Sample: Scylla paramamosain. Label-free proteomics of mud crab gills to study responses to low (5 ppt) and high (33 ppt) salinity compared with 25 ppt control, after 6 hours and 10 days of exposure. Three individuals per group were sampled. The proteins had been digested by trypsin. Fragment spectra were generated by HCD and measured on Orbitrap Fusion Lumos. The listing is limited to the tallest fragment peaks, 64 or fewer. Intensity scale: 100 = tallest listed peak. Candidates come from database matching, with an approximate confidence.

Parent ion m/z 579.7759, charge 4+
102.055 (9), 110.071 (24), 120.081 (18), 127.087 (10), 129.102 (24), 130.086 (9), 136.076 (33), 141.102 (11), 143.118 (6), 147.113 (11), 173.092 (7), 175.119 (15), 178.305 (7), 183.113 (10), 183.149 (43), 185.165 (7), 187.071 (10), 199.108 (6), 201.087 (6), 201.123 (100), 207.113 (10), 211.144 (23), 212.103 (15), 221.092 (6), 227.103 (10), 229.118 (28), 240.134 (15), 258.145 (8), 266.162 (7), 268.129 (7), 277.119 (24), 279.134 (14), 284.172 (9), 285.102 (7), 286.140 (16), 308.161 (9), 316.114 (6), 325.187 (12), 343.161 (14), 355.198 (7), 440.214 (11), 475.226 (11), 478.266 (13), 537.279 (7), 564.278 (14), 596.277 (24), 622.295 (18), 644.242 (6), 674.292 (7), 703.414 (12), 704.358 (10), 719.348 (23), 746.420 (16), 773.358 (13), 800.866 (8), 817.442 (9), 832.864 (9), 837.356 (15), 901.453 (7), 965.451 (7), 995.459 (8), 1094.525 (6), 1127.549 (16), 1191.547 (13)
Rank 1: DLNPLVGTAEDPEKYNEM(ox)HK (confidence 0.99)
Chemical formula: C99H154N26O36S; Precursor error: +0.2 ppm; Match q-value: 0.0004
What each peak is:
102.055 9 Imm-E
110.071 24 Imm-H
120.081 18 n/a
127.087 10 n/a
129.102 24 y1-H2O+
130.086 9 y1-NH3+
136.076 33 Imm-Y
141.102 11 n/a
143.118 6 n/a
147.113 11 y1+
173.092 7 n/a
175.119 15 n/a
178.305 7 n/a
183.113 10 n/a
183.149 43 n/a
185.165 7 n/a
187.071 10 n/a
199.108 6 n/a
201.087 6 n/a
201.123 100 a2+
207.113 10 n/a
211.144 23 n/a
212.103 15 n/a
221.092 6 n/a
227.103 10 n/a
229.118 28 b2+
240.134 15 internal-VGT-H2O
258.145 8 internal-VGT
266.162 7 y2-H2O+
268.129 7 n/a
277.119 24 n/a
279.134 14 n/a
284.172 9 y2+
285.102 7 n/a
286.140 16 n/a
308.161 9 n/a
316.114 6 internal-AED
325.187 12 internal-LNP
343.161 14 b3+
355.198 7 internal-PEK
440.214 11 b4+
475.226 11 n/a
478.266 13 n/a
537.279 7 n/a
564.278 14 y9-CH4SO++
596.277 24 y9++
622.295 18 n/a
644.242 6 n/a
674.292 7 y5+
703.414 12 n/a
704.358 10 n/a
719.348 23 n/a
746.420 16 n/a
773.358 13 y6-CH4SO+
800.866 8 y14-CH4SO++
817.442 9 n/a
832.864 9 y14++
837.356 15 y6+
901.453 7 y7-CH4SO+
965.451 7 y7+
995.459 8 n/a
1094.525 6 n/a
1127.549 16 y9-CH4SO+
1191.547 13 y9+
Apparently also in the isolation window: YDNNHVEFPFNEGR/3 at m/z 579.93, with 175.119 = y1+, 475.226 = y4+, 622.295 = y5+, 644.242 = b5+, 719.348 = y6+, 995.459 = y8+, 1094.525 = y9+